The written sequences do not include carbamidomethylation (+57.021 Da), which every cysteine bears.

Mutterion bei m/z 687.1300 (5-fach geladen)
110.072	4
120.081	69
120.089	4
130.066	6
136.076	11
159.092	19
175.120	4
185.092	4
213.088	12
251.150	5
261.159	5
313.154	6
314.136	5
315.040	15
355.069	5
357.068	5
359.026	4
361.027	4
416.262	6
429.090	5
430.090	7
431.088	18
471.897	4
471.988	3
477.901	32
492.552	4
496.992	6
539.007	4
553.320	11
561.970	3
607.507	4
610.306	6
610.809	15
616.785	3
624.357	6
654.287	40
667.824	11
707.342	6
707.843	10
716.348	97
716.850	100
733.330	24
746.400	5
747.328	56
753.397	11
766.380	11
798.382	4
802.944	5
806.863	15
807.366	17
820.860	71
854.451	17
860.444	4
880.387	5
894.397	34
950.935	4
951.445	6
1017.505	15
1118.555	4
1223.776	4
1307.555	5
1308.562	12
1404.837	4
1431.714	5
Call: HLLEQHGDDFDWFFLVPDTTYTEAHGLAR via the M+1 peak (90%)
Chemical formula: C158H220N40O47; Theoretical neutral mass: 3429.6055 Da; Intensity explained: 77%; Protein match: Chondroitin sulfate synthase 2 (CHPF, Q8IZ52); Neutral mass: 3430.614 Da (M+1 peak)
Ions assigned: 110.072: immonium H, 120.081: immonium F, 136.076: immonium Y, 159.092: immonium W, 175.120: y1, 185.092: int. PD-CO, 213.088: int. PD, 251.150: b2, 261.159: int. FL, 314.136: int. PDT, 416.262: y4, 477.901: y13+++, 553.320: y5, 610.306: y11++, 610.809: y11++ 13C, 624.357: y6, 654.287: b11++, 667.824: y12++, 707.342: y13-H2O++, 707.843: y13-NH3++, 716.348: y13++, 716.850: y13++ 13C, 747.328: b12++, 753.397: y7, 798.382: b7-NH3, 820.860: b13++, 854.451: y8, 894.397: b14++, 950.935: b15++, 1017.505: y9, 1118.555: y10, 1307.555: b11, 1308.562: b11 13C

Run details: Species of origin: Homo sapiens. The proteins had been digested by trypsin. Fragmentation | HCD.